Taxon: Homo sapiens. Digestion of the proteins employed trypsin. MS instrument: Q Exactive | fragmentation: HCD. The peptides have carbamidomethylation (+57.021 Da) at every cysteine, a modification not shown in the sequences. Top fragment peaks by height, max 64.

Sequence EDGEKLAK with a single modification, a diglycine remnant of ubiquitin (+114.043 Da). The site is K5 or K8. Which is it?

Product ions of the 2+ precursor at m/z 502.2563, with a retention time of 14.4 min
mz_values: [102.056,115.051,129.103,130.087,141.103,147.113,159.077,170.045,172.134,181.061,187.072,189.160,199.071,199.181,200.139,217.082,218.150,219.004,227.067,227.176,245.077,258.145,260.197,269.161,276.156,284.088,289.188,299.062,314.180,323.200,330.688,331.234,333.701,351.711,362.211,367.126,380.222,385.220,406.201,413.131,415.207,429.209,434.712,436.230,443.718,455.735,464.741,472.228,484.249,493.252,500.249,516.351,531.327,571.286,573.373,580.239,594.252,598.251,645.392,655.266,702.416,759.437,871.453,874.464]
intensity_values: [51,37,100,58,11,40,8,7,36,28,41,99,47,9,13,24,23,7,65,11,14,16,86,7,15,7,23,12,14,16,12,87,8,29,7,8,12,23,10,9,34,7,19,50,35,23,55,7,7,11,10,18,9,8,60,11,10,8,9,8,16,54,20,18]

K5 bears the modification, and the peptide is EDGEK[GG]LAK. Fits K5, not K8: y_1 at 147.113, y_2 at 218.150 and y_3 at 331.234.

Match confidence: firm
Peak assignments:
102.06 → a_1
129.10 → y_1-H2O
130.09 → y_1-NH3
147.11 → y_1
200.14 → y_2-H2O
217.08 → a_2
218.15 → y_2
227.07 → b_2-H2O
245.08 → b_2
284.09 → b_3-H2O
331.23 → y_3
351.71 → y_5^2
380.22 → y_6^2
413.13 → b_4-H2O
429.21 → GEK[GG] internal
493.25 → parent-H2O^2
573.37 → y_4
655.27 → b_5-H2O
702.42 → y_5
759.44 → y_6
874.46 → y_7